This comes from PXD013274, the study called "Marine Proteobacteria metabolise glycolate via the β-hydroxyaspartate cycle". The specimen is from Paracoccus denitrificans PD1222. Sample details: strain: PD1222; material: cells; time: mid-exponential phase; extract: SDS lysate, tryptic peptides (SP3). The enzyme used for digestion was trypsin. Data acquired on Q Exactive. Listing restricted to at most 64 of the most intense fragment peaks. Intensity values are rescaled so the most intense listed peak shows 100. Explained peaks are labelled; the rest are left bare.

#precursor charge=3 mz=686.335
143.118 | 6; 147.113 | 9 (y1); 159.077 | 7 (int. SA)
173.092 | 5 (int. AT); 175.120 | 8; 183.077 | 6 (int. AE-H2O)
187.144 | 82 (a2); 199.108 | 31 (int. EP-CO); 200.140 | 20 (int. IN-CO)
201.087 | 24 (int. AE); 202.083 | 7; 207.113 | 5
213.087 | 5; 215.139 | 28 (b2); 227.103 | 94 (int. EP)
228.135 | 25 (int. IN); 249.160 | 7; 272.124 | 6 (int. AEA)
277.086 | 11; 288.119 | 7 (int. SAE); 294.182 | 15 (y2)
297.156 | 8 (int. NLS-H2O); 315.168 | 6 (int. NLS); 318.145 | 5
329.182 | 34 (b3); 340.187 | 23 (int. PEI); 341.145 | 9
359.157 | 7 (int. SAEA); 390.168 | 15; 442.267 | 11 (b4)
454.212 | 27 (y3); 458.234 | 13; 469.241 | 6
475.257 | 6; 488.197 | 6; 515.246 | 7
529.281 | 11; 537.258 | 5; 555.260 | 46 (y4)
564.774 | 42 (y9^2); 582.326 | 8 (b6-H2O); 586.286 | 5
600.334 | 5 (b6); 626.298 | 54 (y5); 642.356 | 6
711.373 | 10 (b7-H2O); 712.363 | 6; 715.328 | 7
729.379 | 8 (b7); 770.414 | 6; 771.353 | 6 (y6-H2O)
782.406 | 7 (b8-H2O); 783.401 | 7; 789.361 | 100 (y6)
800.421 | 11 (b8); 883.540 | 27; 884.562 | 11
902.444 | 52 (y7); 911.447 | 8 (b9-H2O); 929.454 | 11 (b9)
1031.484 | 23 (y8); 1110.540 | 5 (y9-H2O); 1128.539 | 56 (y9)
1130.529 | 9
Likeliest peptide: TINLSAEAEPEIYATC(cam)FK 99%
Formula: C91H141N21O31S; Explained intensity: 81%; Bond coverage: 15 of 17; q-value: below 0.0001; Protein: Phosphoenolpyruvate carboxykinase (ATP) (pckA, A1B5Z2); Position in protein: 278-295; Organism: Paracoccus denitrificans; Residues whose order the peaks leave open: T1-I2, S5-A6